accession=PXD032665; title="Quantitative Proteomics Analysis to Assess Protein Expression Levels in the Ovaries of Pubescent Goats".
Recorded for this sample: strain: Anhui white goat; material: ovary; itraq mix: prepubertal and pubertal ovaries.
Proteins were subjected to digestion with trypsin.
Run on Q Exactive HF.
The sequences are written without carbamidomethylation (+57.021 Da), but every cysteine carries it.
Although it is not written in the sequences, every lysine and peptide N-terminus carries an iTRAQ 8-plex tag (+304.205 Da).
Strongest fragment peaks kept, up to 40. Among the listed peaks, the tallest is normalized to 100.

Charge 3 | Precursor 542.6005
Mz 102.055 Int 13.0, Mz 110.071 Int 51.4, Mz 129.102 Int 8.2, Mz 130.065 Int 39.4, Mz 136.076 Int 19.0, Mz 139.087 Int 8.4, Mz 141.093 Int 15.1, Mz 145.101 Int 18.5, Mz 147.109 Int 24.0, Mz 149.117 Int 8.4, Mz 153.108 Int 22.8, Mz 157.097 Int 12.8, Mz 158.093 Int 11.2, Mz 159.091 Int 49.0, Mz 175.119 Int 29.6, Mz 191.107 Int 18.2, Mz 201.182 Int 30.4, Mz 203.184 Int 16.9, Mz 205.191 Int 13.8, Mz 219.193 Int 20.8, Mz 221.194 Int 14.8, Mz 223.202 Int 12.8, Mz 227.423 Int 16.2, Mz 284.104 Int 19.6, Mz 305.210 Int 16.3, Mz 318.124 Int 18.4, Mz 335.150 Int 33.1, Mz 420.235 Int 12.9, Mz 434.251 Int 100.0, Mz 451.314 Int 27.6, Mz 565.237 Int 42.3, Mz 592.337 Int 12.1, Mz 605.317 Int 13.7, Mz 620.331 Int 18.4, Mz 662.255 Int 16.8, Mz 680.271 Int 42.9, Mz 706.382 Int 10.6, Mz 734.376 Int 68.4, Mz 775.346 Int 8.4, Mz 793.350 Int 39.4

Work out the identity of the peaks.
175.119: y1
335.150: y2
565.237: y4
680.271: y5
793.350: y6
434.251: b1
620.331: b2
734.376: b3
158.093: y1-NH3
318.124: y2-NH3
662.255: y5-H2O
775.346: y6-H2O
592.337: a2
706.382: a3
102.055: imm(E)
159.091: imm(W)
305.210: tag ion

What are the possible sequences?
EWNVLDTECR (99%)

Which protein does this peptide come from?
Sarcolemmal membrane-associated protein (SLMAP, A0A452E036), residues 682 to 691 (other genes whose proteins hold it: 1).

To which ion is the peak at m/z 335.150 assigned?
The signal at m/z 335.150 is annotated y2: the last 2 residues (CR), charge 1+.

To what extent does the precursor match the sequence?
The calculated value is m/z 542.6013, and the resulting error is -1.6 ppm.

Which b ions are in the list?
b1, b2 and b3.